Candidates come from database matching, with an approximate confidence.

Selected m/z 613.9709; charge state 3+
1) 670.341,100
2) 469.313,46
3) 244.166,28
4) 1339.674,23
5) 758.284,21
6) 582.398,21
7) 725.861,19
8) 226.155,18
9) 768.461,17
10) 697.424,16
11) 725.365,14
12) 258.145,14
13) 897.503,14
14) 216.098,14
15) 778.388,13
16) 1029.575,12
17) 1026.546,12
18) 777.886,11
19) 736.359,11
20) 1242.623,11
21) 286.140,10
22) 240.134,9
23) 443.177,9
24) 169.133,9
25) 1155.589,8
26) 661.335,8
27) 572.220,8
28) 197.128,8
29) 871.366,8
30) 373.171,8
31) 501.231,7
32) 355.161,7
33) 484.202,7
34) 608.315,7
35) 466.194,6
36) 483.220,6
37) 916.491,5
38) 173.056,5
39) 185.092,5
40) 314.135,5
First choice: N[+0.9840]GLSQPSEEEADIPKPK (95%)
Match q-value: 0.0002; Protein: Nucleolar RNA helicase 2 (Ddx21, Q9JIK5); Residues: 149-165; Species: Mus musculus; Observed mass: 1838.891 Da
Interpreted peaks:
* 244.166 = y2
* 469.313 = y4
* 582.398 = y5
* 697.424 = y6
* 768.461 = y7
* 897.503 = y8
* 1026.546 = y9
* 1155.589 = y10
* 1242.623 = y11
* 1339.674 = y12
* 670.341 = y12++
* 777.886 = y14++
* 173.056 = b2
* 286.140 = b3
* 373.171 = b4
* 501.231 = b5
* 226.155 = y2-H2O
* 661.335 = y12-H2O++
* 725.365 = y13-H2O++
* 725.861 = y13-NH3++
* 355.161 = b4-H2O
* 483.220 = b5-H2O
* 484.202 = b5-NH3
* 258.145 = a3
* 185.092 = internal-PS
* 216.098 = internal-SQ
* 314.135 = internal-PSE
* 443.177 = internal-PSEE
* 572.220 = internal-PSEEE
* 778.388 = y14++ M+1

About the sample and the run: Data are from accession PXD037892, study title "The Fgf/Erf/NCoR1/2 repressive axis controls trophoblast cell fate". Origin (species): Mus musculus. Conditions of this sample: strain: TSGFP trophoblast stem cell line; material: trophoblast stem cells; genotype: Tbl1x-3xFlag overexpression; treatment: PD0325901; dose: 3 µM; extract: anti-FLAG co-immunoprecipitation of nuclear extract, on-bead digest; method: Orbitrap Fusion Lumos. Digestion of the proteins employed trypsin. Method used for fragmentation: HCD.